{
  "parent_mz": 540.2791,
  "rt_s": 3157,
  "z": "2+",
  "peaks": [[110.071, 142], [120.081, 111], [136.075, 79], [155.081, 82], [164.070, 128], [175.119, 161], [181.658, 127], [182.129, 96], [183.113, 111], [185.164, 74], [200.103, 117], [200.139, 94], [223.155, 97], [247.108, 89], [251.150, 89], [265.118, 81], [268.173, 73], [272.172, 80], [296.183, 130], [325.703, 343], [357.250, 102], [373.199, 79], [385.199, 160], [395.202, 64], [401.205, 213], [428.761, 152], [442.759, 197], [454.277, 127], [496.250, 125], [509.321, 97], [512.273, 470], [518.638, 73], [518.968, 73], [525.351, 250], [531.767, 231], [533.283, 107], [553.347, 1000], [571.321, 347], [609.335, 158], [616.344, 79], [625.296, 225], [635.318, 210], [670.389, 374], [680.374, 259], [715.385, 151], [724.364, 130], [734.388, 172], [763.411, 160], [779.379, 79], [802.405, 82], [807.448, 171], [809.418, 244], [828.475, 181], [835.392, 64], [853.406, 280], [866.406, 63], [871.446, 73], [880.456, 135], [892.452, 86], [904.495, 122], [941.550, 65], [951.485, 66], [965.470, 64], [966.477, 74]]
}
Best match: GAAAEALTGYR
ID confidence: 0.99
Formula: C46H74N14O16
Calculated mass: 1078.5407 Da
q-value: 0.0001
Protein: Elongation factor 4 (lepA, P9WK97)
Position in protein: 329-339
Precursor neutral mass: 1078.544 Da
Residues the ladder does not order: G1-A2, G9-Y10
Peaks accounted for:
  136.075 Y immonium
  175.119 y_1
  200.103 b_3
  395.202 y_3
  496.250 y_4
  531.767 prec-NH3(2+)
  609.335 y_5
  680.374 y_6
  724.364 b_9-H2O
  809.418 y_7
  880.456 y_8
  951.485 y_9

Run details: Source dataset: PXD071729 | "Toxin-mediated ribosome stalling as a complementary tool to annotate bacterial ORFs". Sample origin: Mycobacterium tuberculosis H37Rv. Enzyme used for proteolysis: trypsin. Data acquired on Orbitrap Eclipse.